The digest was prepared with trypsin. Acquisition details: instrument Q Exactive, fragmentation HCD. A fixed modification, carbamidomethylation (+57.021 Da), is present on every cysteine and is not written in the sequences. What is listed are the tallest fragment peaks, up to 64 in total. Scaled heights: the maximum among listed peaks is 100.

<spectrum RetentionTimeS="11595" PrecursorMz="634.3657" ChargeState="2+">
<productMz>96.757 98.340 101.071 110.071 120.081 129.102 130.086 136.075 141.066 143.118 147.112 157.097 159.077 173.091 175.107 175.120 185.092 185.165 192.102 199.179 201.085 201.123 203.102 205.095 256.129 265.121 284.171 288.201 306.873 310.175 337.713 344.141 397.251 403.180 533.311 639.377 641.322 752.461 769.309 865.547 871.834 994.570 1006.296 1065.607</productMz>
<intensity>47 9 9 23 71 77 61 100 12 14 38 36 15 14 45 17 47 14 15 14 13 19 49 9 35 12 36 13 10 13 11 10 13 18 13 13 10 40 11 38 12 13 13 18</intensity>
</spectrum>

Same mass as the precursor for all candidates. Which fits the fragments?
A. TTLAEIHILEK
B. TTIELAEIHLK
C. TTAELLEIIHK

The answer is C, TTAELLEIIHK.

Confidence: 99%
Identified fragments:
110.071  H immonium
129.102  y1-H2O
130.086  y1-NH3
147.112  y1
173.091  int TA
175.107  a2
185.092  b2-H2O
201.085  int AE
203.102  b2
256.129  b3-H2O
284.171  y2
397.251  y3
403.180  b4
533.311  y9(2+)
639.377  y5
752.461  y6
865.547  y7